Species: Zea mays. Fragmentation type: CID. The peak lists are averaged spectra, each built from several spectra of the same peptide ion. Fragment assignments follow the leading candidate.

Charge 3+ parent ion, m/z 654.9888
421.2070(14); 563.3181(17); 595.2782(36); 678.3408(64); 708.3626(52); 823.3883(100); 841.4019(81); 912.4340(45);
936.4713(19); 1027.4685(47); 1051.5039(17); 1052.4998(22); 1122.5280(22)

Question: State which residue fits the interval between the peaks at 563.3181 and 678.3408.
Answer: They sit 115.0227 apart, and that matches aspartate (D) (residue mass 115.0269).

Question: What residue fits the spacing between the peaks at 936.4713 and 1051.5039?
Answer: It works out to 115.0326, which fits aspartate (D) (residue mass 115.0269).

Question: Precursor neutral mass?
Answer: Multiplying (m/z − 1.00728) by 3 gives a neutral mass of 1961.945 Da.

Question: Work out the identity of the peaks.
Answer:
563.32 → y5
678.34 → y6 +D
841.40 → y7 +Y
421.21 → y7(2+)
912.43 → y8 +A
1027.47 → y9 +D
595.28 → b5
708.36 → b6 +I
823.39 → b7 +D
936.47 → b8 +L
1051.50 → b9 +D
1122.53 → b10 +A
1052.50 → b9 M+1

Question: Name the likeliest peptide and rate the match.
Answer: KFDGFIDLDAYDTIAMK, very high, 99%

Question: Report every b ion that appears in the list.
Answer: b5, b6, b7, b8, b9 and b10.

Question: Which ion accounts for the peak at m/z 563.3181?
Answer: m/z 563.3181 is labelled y5, which refers to the last 5 residues (TIAMK), charge 1+.